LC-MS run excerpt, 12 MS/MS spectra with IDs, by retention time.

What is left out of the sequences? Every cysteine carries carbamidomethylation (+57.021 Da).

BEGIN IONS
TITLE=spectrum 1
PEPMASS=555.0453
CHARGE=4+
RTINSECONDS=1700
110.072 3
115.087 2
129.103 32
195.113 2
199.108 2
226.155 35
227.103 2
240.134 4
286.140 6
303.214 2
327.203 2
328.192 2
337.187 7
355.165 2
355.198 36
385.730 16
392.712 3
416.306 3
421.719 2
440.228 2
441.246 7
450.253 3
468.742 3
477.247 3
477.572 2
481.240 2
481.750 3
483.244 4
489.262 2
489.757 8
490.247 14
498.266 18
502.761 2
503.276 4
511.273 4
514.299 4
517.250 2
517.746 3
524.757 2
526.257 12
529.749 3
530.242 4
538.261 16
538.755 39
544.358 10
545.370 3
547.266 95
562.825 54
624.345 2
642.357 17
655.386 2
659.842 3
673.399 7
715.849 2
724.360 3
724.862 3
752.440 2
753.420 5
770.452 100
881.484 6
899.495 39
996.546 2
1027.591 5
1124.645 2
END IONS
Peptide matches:
- RRRGEEGHDPKEPEQLRK, 99%
Error: -0.1 ppm | Bonds covered: 10 of 17 | Organism: Homo sapiens | Stretches of unproven order: R1-E5, G7-H8, Q15-L16, R17-K18
Explained peaks: 303.214 [y2] | 544.358 [y4] | 673.399 [y5] | 770.452 [y6] | 385.730 [y6^2+] | 899.495 [y7] | 450.253 [y7^2+] | 1027.591 [y8] | 514.299 [y8^2+] | 1124.645 [y9] | 562.825 [y9^2+] | 328.192 [b5^2+] | 392.712 [b6^2+] | 489.757 [b8^2+] | 547.266 [b9^2+] | 659.842 [b11^2+] | 440.228 [b11^3+] | 724.360 [b12^2+] | 483.244 [b12^3+] | 129.103 [y1-H2O] | 752.440 [y6-H2O] | 753.420 [y6-NH3] | 881.484 [y7-H2O] | 441.246 [y7-H2O^2+] | 226.155 [b3-H2O^2+] | 481.240 [b8-NH3^2+] | 538.261 [b9-H2O^2+] | 538.755 [b9-NH3^2+] | 715.849 [b12-NH3^2+] | 199.108 [EP-CO internal] | 227.103 [EP internal] | 337.187 [PKE-H2O internal] | 355.165 [PEQ internal] | 355.198 [PKE internal] | 624.345 [PEQLR internal] | 110.072 [Imm-H] | 724.862 [b12^2+ iso1]

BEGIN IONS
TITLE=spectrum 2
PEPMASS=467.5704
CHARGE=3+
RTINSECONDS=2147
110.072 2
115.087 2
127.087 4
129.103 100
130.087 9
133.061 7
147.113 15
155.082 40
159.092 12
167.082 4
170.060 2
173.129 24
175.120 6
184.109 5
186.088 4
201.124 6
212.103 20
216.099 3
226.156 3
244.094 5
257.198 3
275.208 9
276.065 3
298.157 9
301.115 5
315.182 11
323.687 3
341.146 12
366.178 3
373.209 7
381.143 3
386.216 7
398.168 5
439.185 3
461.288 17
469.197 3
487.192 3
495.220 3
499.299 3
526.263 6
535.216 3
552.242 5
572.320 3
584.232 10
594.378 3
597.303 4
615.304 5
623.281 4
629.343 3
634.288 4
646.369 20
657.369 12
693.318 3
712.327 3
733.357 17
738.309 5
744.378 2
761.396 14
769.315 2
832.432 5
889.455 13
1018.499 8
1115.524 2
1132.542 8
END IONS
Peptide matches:
- [Carbamyl]-KPNEGADGQWKK, 99%
Error: +3.5 ppm | Bonds covered: 10 of 11 | Organism: Homo sapiens | Stretches of unproven order: G8-Q9
Explained peaks: 147.113 [y1] | 275.208 [y2] | 461.288 [y3] | 646.369 [y5] | 323.687 [y5^2+] | 761.396 [y6] | 832.432 [y7] | 889.455 [y8] | 1018.499 [y9] | 1132.542 [y10] | 615.304 [y11^2+] | 129.103 [y1-H2O] | 130.087 [y1-NH3] | 257.198 [y2-H2O] | 572.320 [y4-NH3] | 629.343 [y5-NH3] | 1115.524 [y10-NH3] | 366.178 [b3-NH3] | 495.220 [b4-NH3] | 552.242 [b5-NH3] | 623.281 [b6-NH3] | 738.309 [b7-NH3] | 398.168 [b8-NH3^2+] | 244.094 [GAD internal] | 301.115 [NEG internal] | 341.146 [PNE internal] | 487.192 [DGQW internal] | 584.232 [PNEGAD internal] | 159.092 [Imm-W]

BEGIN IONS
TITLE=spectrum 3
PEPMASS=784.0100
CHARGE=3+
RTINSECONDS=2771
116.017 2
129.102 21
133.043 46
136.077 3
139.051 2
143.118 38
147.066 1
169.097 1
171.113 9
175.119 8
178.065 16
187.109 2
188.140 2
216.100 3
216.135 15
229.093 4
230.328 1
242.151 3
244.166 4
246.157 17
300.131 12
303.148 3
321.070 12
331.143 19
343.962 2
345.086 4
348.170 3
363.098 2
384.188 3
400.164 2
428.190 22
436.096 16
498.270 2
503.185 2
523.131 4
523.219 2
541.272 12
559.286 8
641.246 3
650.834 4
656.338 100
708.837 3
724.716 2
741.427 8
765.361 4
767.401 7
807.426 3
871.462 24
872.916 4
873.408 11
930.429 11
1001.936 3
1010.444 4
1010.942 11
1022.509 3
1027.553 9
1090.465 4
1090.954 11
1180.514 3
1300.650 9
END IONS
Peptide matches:
- GICCDSQNN[Deamidated]GSEGVSKPPSEAR, 90%
- GICCDSQN[Deamidated]NGSEGVSKPPSEAR, 10%
Same sequence; the site is what is uncertain.
Error: +5.1 ppm | Bonds covered: 12 of 21 | Organism: Homo sapiens | Stretches of unproven order: G1-I2, S6-Q7, N8-N9, G10-E12, G13-V14, S15-K16, P18-E20
Explained peaks for the first candidate: 175.119 [y1] | 246.157 [y2] | 559.286 [y5] | 656.338 [y6] | 871.462 [y8] | 1027.553 [y10] | 1300.650 [y13] | 650.834 [y13^2+] | 765.361 [y15^2+] | 872.916 [y17^2+] | 930.429 [y18^2+] | 1010.444 [y19^2+] | 1090.465 [y20^2+] | 171.113 [b2] | 331.143 [b3] | 541.272 [y5-H2O] | 767.401 [y7-NH3] | 1001.936 [y19-NH3^2+] | 143.118 [a2] | 303.148 [a3] | 169.097 [VS-H2O internal] | 187.109 [VS internal] | 188.140 [SK-CO internal] | 216.100 [SQ internal] | 216.135 [SK internal] | 321.070 [CC internal] | 345.086 [CDS-H2O internal] | 363.098 [CDS internal] | 436.096 [CCD internal] | 523.131 [CCDS internal] | 133.043 [Imm-C(cam)]

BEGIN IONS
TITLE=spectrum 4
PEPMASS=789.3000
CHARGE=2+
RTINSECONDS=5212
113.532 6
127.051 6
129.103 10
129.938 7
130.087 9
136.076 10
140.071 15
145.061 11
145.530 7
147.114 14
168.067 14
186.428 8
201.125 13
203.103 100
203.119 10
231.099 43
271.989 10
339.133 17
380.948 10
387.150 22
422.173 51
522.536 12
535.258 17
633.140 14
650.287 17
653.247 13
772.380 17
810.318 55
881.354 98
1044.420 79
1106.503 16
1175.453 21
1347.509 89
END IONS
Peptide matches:
- TEN[Deamidated]GMYACDLCDK, 99%
Error: +0.7 ppm | Bonds covered: 9 of 12 | Organism: Homo sapiens | Stretches of unproven order: T1-E2, N3-G4, C11-D12
Explained peaks: 147.114 [y1] | 422.173 [y3] | 535.258 [y4] | 650.287 [y5] | 810.318 [y6] | 881.354 [y7] | 1044.420 [y8] | 1175.453 [y9] | 1347.509 [y11] | 231.099 [b2] | 129.103 [y1-H2O] | 130.087 [y1-NH3] | 203.103 [a2] | 136.076 [Imm-Y]

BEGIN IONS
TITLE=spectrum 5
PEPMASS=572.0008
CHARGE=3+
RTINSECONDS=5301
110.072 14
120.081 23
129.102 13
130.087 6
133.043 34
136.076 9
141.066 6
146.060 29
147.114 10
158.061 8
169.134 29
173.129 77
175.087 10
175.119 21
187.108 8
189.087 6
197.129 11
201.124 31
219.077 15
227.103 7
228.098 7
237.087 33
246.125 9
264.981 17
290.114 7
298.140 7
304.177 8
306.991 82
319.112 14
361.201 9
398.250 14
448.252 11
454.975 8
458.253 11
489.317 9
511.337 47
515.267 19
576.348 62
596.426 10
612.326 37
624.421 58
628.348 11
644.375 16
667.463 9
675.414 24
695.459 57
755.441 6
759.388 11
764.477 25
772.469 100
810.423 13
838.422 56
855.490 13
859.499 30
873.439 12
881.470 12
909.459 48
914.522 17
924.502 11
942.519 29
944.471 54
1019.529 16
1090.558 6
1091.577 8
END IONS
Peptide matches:
- RQILIACSPVSSVRK, 99%
Error: +5.0 ppm | Bonds covered: 10 of 14 | Organism: Homo sapiens | Stretches of unproven order: R1-I3, S12-R14
Explained peaks: 147.114 [y1] | 489.317 [y4] | 576.348 [y5] | 675.414 [y6] | 772.469 [y7] | 859.499 [y8] | 1019.529 [y9] | 1090.558 [y10] | 398.250 [b3] | 511.337 [b4] | 624.421 [b5] | 695.459 [b6] | 855.490 [b7] | 942.519 [b8] | 129.102 [y1-H2O] | 130.087 [y1-NH3] | 755.441 [y7-NH3] | 924.502 [b8-H2O] | 596.426 [a5] | 667.463 [a6] | 914.522 [a8] | 133.043 [Imm-C(cam)]

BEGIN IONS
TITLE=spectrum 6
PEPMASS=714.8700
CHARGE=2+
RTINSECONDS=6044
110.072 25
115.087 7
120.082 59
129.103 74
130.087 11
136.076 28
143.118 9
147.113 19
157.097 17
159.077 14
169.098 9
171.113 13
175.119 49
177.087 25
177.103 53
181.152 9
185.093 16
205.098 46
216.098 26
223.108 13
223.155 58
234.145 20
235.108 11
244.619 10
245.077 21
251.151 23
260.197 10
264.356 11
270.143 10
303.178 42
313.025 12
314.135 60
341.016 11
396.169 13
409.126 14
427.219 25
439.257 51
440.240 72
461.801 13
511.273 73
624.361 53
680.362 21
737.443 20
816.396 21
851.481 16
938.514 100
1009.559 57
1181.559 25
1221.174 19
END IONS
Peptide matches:
- GFSQASNLLAHQR, 99%
Error: -1.1 ppm | Bonds covered: 10 of 12 | Organism: Homo sapiens | Stretches of unproven order: G1-F2, S3-Q4
Explained peaks: 175.119 [y1] | 303.178 [y2] | 440.240 [y3] | 511.273 [y4] | 624.361 [y5] | 737.443 [y6] | 851.481 [y7] | 938.514 [y8] | 1009.559 [y9] | 205.098 [b2] | 177.103 [a2] | 159.077 [AS internal] | 216.098 [SQ internal] | 235.108 [FS internal] | 110.072 [Imm-H] | 120.082 [Imm-F]

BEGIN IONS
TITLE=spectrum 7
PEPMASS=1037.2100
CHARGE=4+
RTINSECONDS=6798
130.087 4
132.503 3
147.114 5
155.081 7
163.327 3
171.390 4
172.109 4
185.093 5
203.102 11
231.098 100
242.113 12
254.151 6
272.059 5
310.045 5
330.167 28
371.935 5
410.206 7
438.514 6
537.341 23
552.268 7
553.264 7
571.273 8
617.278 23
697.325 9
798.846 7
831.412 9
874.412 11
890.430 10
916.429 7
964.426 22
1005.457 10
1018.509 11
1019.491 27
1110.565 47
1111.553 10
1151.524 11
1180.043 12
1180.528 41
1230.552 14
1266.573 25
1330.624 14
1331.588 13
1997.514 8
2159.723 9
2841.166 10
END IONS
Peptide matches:
- TEVPGSPAGTEGNCQEATGPSTVDTQNEPLDMKEPDEEK via the M+1 peak, 85%
Bonds covered: 12 of 38 | Organism: Homo sapiens | Stretches of unproven order: T1-E2, P4-S6, P7-A17, P20-E28, P29-D31, K33-E34, P35-D36
Explained peaks: 147.114 [y1] | 203.102 [y3^2+] | 617.278 [y5] | 874.412 [y7] | 1005.457 [y8] | 1330.624 [y11] | 1151.524 [y20^2+] | 1180.043 [y21^2+] | 1230.552 [y22^2+] | 231.098 [b2] | 330.167 [b3] | 571.273 [b6] | 130.087 [y1-NH3] | 553.264 [b6-H2O] | 1180.528 [b13-NH3] | 155.081 [PG internal] | 185.093 [SP internal] | 242.113 [PGS internal] | 254.151 [VPG internal] | 410.206 [PGSPA internal]

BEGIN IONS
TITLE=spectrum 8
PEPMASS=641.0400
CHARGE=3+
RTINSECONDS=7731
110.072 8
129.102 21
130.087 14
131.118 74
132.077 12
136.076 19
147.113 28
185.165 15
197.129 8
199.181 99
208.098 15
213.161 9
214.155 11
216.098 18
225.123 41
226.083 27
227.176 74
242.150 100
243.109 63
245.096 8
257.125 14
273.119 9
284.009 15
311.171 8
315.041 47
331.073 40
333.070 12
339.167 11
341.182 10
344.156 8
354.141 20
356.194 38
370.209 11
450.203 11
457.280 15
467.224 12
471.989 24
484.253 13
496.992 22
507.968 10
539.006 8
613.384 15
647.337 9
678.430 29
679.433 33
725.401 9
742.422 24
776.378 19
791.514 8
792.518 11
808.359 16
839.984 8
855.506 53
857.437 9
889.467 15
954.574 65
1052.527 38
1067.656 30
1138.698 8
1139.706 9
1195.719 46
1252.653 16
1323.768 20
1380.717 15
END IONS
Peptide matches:
- LQNQLQGAIVIERPNVK via the M+1 peak, 90%
Bonds covered: 13 of 16 | Organism: Homo sapiens | Stretches of unproven order: L1-Q2, P14-V16
Explained peaks: 147.113 [y1] | 457.280 [y4] | 613.384 [y5] | 742.422 [y6] | 855.506 [y7] | 954.574 [y8] | 1067.656 [y9] | 1138.698 [y10] | 1195.719 [y11] | 1323.768 [y12] | 839.984 [y15^2+] | 242.150 [b2] | 356.194 [b3] | 484.253 [b4] | 725.401 [b6] | 129.102 [y1-H2O] | 130.087 [y1-NH3] | 225.123 [b2-NH3] | 339.167 [b3-NH3] | 467.224 [b4-NH3] | 214.155 [a2] | 257.125 [QGA internal] | 311.171 [PNV internal] | 370.209 [QLQ internal] | 1139.706 [y10 iso1]

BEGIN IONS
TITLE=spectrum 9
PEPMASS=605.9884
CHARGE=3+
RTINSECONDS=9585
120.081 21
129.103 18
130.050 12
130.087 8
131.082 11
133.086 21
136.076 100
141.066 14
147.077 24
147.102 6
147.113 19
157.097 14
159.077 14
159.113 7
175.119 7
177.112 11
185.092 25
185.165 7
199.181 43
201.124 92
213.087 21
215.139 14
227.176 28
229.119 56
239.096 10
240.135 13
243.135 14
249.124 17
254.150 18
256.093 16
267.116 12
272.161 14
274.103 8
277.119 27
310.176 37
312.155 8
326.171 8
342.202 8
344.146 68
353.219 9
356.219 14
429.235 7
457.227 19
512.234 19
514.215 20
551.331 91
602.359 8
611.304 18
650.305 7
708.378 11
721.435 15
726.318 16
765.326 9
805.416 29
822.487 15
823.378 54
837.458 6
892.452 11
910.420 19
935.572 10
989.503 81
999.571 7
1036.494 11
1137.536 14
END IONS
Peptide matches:
- DLDLLASVPSPSSSGSRK, 90%
Error: +3.3 ppm | Bonds covered: 7 of 17 | Organism: Homo sapiens | Stretches of unproven order: D1-L2, L5-V8, P11-R17
Explained peaks: 147.113 [y1] | 805.416 [y8] | 892.452 [y9] | 989.503 [y10] | 229.119 [b2] | 344.146 [b3] | 457.227 [b4] | 129.103 [y1-H2O] | 130.087 [y1-NH3] | 201.124 [a2] | 429.235 [a4] | 254.150 [LAS-H2O internal] | 272.161 [LAS internal] | 342.202 [LDL internal]

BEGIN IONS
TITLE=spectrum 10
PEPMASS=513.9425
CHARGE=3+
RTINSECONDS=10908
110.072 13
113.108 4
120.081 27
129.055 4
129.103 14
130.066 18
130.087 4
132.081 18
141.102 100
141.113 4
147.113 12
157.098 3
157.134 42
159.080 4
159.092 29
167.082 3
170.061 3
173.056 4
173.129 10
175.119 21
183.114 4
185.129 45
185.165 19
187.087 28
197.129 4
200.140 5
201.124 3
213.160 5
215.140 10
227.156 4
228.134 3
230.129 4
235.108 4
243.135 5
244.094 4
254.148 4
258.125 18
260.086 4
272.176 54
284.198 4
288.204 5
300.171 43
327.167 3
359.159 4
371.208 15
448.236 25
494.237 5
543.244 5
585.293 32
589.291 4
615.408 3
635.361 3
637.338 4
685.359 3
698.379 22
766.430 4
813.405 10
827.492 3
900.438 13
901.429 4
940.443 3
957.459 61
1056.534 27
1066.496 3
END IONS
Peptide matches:
- LWALVGSDLHCIR, 99%
Error: +1.9 ppm | Bonds covered: 11 of 12 | Organism: Homo sapiens | Stretches of unproven order: L1-W2
Explained peaks: 175.119 [y1] | 288.204 [y2] | 448.236 [y3] | 585.293 [y4] | 698.379 [y5] | 813.405 [y6] | 900.438 [y7] | 957.459 [y8] | 1056.534 [y9] | 300.171 [b2] | 371.208 [b3] | 272.176 [a2] | 129.103 [VG-CO internal] | 157.098 [VG internal] | 157.134 [AL-CO internal] | 185.129 [AL internal] | 185.165 [LV-CO internal] | 213.160 [LV internal] | 230.129 [WA-CO internal] | 258.125 [WA internal] | 260.086 [GSD internal] | 284.198 [ALV internal] | 359.159 [VGSD internal] | 110.072 [Imm-H] | 159.092 [Imm-W]

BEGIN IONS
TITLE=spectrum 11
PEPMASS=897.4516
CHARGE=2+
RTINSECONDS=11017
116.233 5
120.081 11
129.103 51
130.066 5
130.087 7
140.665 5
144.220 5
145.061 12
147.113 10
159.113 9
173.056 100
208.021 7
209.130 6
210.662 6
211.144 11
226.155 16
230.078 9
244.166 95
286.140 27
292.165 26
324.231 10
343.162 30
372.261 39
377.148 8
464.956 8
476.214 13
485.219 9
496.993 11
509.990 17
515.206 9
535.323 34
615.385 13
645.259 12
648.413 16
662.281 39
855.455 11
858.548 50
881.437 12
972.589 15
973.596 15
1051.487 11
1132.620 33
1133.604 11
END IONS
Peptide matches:
- [Carbamyl]-ELDNFCNPIIYKPK, 99%
Error: +3.8 ppm | Bonds covered: 11 of 13 | Organism: Homo sapiens | Stretches of unproven order: D3-N4, P8-I9
Explained peaks: 147.113 [y1] | 244.166 [y2] | 372.261 [y3] | 535.323 [y4] | 648.413 [y5] | 858.548 [y7] | 972.589 [y8] | 1132.620 [y9] | 173.056 [b1] | 286.140 [b2] | 515.206 [b4] | 662.281 [b5] | 129.103 [y1-H2O] | 130.087 [y1-NH3] | 226.155 [y2-H2O] | 645.259 [b5-NH3] | 145.061 [a1] | 211.144 [PI internal] | 230.078 [DN internal] | 292.165 [YK internal] | 324.231 [PII internal] | 343.162 [LDN internal] | 377.148 [DNF internal] | 485.219 [CNPI internal] | 615.385 [PIIYK internal] | 120.081 [Imm-F] | 973.596 [y8 iso1]

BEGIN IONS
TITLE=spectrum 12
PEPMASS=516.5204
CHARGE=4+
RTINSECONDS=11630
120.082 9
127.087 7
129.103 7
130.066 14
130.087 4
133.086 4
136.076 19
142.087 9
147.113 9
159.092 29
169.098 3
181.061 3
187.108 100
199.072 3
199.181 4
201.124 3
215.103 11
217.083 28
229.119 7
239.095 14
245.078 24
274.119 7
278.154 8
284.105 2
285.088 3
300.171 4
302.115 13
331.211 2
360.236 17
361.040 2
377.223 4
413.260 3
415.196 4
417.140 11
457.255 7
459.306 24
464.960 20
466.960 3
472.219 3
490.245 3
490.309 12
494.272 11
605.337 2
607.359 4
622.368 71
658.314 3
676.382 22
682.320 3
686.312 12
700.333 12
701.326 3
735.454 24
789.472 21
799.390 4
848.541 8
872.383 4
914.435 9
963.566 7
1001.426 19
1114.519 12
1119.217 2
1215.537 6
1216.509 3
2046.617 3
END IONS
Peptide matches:
- DVEREGLDWDLIYVGRK, 99%
Error: +2.0 ppm | Bonds covered: 11 of 16 | Organism: Homo sapiens | Stretches of unproven order: D1-V2, E3-G6, G15-R16
Explained peaks: 147.113 [y1] | 360.236 [y3] | 459.306 [y4] | 622.368 [y5] | 735.454 [y6] | 848.541 [y7] | 963.566 [y8] | 215.103 [b2] | 686.312 [b6] | 799.390 [b7] | 914.435 [b8] | 1215.537 [b10] | 129.103 [y1-H2O] | 130.087 [y1-NH3] | 605.337 [y5-NH3] | 187.108 [a2] | 658.314 [a6] | 201.124 [VE-CO internal] | 229.119 [VE internal] | 274.119 [DW-CO internal] | 302.115 [DW internal] | 415.196 [ERE internal] | 417.140 [DWD internal] | 472.219 [EREG internal] | 136.076 [Imm-Y] | 159.092 [Imm-W]

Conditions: Material from Homo sapiens was analysed. HEK293T cell lysate digested and fractionated offline into 12 fractions; each fraction analysed by LC-MS/MS on a Q Exactive in duplicate (A/B). Sample conditions: strain: HEK293T; material: cells; method: Q Exactive, data-dependent MS/MS. The enzyme used for digestion was trypsin. MS/MS fragmentation: HCD.